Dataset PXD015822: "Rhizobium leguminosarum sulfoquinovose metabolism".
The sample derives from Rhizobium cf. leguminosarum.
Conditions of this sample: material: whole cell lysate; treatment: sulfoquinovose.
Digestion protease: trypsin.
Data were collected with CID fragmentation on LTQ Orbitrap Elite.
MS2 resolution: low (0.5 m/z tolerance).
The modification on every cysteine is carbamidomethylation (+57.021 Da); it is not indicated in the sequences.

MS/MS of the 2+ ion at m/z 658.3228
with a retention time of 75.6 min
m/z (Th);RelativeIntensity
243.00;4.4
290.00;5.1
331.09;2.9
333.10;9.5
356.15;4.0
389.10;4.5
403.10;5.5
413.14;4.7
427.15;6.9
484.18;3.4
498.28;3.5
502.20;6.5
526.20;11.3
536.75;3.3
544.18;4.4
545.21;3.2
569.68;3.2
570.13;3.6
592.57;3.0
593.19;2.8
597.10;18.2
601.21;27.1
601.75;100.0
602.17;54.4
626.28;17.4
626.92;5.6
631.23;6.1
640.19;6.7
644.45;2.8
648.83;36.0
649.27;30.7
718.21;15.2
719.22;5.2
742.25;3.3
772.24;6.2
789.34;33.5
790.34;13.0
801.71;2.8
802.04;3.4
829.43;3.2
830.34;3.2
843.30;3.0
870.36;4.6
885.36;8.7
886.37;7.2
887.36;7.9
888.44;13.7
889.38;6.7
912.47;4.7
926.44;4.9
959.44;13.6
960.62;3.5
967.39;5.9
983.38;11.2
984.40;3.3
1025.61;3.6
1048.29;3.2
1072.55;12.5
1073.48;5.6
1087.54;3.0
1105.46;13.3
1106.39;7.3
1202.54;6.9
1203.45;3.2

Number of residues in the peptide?
The peptide has 10 residues.

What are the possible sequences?
1) IPGYIM[Oxidation]YEWK - 99%

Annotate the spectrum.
{"601.75": "y9(2+)", "648.83": "parent-H2O(2+)", "1105.46": "y8", "526.20": "b5-H2O", "983.38": "b8", "333.10": "y2", "885.36": "y6", "1106.39": "y8 iso1", "1202.54": "y9", "772.24": "y5", "403.10": "a4", "413.14": "b4-H2O", "984.40": "b8 iso1", "1203.45": "y9 iso1", "1087.54": "y8-H2O"}

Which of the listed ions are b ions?
b8.

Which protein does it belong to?
Branched-chain amino acid transport system substrate-binding protein (GGE66_005705, A0A7W9ZXQ4, Rhizobium leguminosarum), residues 350 to 359 (not unique: other genes encoding it, 10).

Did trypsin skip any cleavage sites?
The peptide contains none.